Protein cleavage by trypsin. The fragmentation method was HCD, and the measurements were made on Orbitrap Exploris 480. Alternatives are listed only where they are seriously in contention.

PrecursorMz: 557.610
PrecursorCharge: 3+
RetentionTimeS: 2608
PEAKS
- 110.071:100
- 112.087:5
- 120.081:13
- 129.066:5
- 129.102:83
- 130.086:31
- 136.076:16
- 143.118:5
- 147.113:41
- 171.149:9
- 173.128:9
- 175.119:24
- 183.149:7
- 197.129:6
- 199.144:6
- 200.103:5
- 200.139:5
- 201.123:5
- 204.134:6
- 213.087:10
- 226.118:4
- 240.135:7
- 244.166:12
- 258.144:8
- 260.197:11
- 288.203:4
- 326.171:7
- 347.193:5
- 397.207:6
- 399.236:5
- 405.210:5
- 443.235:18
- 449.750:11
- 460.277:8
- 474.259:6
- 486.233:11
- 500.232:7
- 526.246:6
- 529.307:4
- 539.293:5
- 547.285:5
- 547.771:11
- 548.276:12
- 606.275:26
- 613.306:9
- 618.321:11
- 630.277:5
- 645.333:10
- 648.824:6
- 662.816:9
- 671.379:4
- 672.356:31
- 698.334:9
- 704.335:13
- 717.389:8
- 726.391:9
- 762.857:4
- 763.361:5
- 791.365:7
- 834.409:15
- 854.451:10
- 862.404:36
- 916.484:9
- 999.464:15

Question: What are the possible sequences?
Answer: RPSFTDSAHPDIAEK - near certain

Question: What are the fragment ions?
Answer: 147.113: y1; 347.193: y3; 460.277: y4; 672.356: y6; 405.210: y7++; 704.335: b6; 791.365: b7; 862.404: b8; 999.464: b9; 500.232: b9++; 606.275: b11++; 662.816: b12++; 698.334: b13++; 762.857: b14++; 129.102: y1-H2O; 130.086: y1-NH3; 258.144: y2-H2O; 834.409: a8; 213.087: PD internal; 326.171: PDI internal; 397.207: PDIA internal; 526.246: PDIAE internal; 110.071: imm(H); 112.087: imm(R-NH3); 120.081: imm(F); 763.361: b14++ M+1